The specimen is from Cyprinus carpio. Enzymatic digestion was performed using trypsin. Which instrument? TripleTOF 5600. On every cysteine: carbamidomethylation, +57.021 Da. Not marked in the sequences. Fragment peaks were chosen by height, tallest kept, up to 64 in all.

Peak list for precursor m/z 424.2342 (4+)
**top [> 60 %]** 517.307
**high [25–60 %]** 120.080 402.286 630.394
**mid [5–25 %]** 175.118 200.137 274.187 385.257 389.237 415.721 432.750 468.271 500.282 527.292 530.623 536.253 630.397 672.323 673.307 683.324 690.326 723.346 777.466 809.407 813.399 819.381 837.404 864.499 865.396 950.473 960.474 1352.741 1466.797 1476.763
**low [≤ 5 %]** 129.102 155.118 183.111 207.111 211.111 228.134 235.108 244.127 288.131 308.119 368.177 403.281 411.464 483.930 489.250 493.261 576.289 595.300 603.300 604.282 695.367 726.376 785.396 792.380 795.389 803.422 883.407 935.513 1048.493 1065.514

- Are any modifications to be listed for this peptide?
  Negative.

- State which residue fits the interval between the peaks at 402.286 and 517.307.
  The gap amounts to 115.021; the matching residue is aspartate (D) at residue mass 115.027.

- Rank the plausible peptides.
  NLNNRFASFIDKVR
Confidence: 0.99

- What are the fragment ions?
  175.118	y1
274.187	y2
402.286	y3
517.307	y4
630.394	y5
777.466	y6
389.237	y6(2+)
864.499	y7
432.750	y7(2+)
935.513	y8
468.271	y8(2+)
1352.741	y11
1466.797	y12
527.292	y13(3+)
228.134	b2
415.721	b7(2+)
385.257	y3-17
500.282	y4-17
211.111	b2-17
595.300	b5-17
813.399	b7-17
200.137	a2
207.111	internal-SF-28
235.108	internal-SF
120.080	imm(F)

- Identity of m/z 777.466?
  m/z 777.466 = y6; the last 6 residues (FIDKVR), charge 1+.

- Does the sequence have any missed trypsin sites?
  2 (after R5 and K12).